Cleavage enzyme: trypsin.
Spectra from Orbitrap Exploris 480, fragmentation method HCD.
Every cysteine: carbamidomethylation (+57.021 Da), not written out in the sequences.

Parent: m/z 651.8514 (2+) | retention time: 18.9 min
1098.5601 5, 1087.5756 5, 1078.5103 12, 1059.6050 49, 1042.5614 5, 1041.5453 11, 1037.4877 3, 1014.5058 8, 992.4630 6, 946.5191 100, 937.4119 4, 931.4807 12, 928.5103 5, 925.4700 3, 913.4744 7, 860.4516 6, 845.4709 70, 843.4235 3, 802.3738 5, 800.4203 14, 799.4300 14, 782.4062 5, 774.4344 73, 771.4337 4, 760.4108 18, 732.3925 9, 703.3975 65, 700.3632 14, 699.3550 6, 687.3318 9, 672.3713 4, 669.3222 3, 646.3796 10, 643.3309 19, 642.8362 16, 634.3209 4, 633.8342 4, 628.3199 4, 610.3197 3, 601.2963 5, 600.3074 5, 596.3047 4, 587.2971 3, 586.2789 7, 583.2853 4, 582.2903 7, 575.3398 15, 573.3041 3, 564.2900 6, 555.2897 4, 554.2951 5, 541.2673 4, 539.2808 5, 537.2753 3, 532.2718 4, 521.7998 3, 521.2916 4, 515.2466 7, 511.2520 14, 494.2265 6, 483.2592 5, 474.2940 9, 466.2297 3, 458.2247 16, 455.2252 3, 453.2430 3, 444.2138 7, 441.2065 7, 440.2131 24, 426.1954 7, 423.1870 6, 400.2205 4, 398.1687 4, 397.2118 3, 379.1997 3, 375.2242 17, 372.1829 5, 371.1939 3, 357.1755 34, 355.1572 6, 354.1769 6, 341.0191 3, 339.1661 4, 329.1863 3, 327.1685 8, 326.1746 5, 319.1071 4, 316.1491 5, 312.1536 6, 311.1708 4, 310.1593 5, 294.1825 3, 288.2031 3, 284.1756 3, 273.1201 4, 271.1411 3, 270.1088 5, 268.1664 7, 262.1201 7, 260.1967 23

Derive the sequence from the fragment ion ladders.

For precursor m/z 651.8514 and charge 2+: neutral mass 1301.688 Da.

For the y series, read from the C-terminus and start from water plus a proton (19.018):
y2 260.1967: +241.1789 = a mass that would fit K + L/I
y3 375.2242: +115.0275 = D
y4 474.2940: +99.0698 = V
y5 575.3398: +101.0458 = T
y6 646.3796: +71.0398 = A
y7 703.3975: +57.0179 = G
y8 774.4344: +71.0369 = A
y9 845.4709: +71.0365 = A
y10 946.5191: +101.0482 = T
y11 1059.6050: +113.0859 = L/I
Delta (MH+ - last y): 243.09 = a mass that would fit D + Q, or E + N, or G + W

Starting from a proton (1.007), the b series reads from the N-terminus:
b 357.1755: +356.1682 = a gap of unknown composition
b 458.2247: +101.0492 = T

That gives <gap 243.09>LTAAGATVD<gap 241.1789>; these steps do not settle the rest. L = Leu or Ile.

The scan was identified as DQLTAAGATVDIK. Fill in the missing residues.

DQ weighs 243.086, for the gap of 243.09.
IK weighs 241.179, for the gap of 241.1789.
The peptide's calculated mass is 1301.683 Da.

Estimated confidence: 0.99
Fragment annotation:
y2: 260.20
internal AAGA: 271.14
internal TVD: 316.15
b3-H2O: 339.17
b3: 357.18
y3: 375.22
b4-H2O: 440.21
b4: 458.22
y4: 474.29
b5-H2O: 511.25
y5: 575.34
b6-H2O: 582.29
parent-NH3^2+: 643.33
y6: 646.38
y7: 703.40
y8: 774.43
y9: 845.47
y10-H2O: 928.51
y10: 946.52
y11: 1059.61
Likely also present: QSGVAQSIDELR [z=2] - b3 273.12, y2 288.20, y4 532.27, y6 732.39, y7 860.45, y8 931.48, y10 1087.58